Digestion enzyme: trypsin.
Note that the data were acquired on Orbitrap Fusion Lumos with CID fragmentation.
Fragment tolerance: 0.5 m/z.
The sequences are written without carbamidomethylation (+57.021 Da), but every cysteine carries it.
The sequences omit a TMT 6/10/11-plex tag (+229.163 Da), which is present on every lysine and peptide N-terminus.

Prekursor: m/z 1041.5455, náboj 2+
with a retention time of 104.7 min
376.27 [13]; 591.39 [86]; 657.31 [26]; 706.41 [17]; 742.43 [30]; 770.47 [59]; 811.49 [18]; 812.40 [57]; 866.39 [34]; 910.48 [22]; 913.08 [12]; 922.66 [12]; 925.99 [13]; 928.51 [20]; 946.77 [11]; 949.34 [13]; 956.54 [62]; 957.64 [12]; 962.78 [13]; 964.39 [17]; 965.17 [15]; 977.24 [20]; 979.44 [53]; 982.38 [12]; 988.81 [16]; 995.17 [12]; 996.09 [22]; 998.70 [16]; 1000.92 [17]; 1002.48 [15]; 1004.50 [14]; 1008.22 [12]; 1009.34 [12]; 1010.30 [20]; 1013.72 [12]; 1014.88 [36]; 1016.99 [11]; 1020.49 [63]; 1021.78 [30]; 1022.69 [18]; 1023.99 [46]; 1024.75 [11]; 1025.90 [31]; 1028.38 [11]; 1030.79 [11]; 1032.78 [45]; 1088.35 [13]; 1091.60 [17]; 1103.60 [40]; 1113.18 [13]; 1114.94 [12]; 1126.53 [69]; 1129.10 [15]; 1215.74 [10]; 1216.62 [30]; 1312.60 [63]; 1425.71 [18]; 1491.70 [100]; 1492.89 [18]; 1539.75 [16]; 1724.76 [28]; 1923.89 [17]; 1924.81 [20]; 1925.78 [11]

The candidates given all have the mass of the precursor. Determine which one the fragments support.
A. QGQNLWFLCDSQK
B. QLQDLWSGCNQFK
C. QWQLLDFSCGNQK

The answer is A. Series b and y, matched ions: 16 for A, 5 for B and 4 for C.

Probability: 0.99
Fragment ions: y1 = 376.27; y3 = 591.39; b4 = 657.31; y4 = 706.41; a5 = 742.43; b5 or y10++ = 770.47; y5 = 866.39; a6 = 928.51; b6 = 956.54; b6 isotope = 957.64; y6 = 979.44; precursor-H2O++ = 1032.78; b7 = 1103.60; y7 = 1126.53; b8 = 1216.62; y8 = 1312.60; y9 = 1425.71; b10 = 1491.70; b10 isotope = 1492.89; y10 = 1539.75; y12 = 1724.76